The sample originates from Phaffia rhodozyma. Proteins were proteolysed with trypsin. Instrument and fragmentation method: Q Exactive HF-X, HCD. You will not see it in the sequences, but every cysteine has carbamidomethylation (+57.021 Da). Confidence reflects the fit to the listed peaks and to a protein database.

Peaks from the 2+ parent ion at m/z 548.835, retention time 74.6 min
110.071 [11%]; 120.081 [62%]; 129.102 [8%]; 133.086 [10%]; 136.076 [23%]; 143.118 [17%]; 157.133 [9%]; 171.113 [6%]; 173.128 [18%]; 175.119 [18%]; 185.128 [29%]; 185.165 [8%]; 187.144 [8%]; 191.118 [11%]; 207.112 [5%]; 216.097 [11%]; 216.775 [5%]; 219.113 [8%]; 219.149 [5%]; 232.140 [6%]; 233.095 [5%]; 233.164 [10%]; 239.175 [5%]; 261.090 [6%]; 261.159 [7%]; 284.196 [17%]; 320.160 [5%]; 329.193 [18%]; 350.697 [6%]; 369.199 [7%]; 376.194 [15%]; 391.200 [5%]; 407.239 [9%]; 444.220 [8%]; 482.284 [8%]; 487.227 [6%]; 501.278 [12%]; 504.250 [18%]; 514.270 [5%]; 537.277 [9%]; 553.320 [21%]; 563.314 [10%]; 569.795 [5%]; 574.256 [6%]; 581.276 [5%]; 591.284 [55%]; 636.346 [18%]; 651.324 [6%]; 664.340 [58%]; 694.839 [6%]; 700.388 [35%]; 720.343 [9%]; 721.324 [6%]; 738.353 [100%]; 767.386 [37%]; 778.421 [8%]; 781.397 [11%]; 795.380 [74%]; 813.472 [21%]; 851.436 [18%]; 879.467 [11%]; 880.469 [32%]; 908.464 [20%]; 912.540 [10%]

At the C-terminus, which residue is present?
Arginine (R).

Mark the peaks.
[(120.081, "immonium F"), (700.388, "y6"), (185.128, "b2"), (813.472, "y7"), (553.320, "y5"), (175.119, "y1"), (284.196, "b3"), (110.071, "immonium H"), (912.540, "y8"), (157.133, "a2"), (407.239, "y7++"), (482.284, "y4"), (369.199, "y3"), (232.140, "y2"), (350.697, "y6++")]

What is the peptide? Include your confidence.
IAVLFALHGR
Est. probability: 99%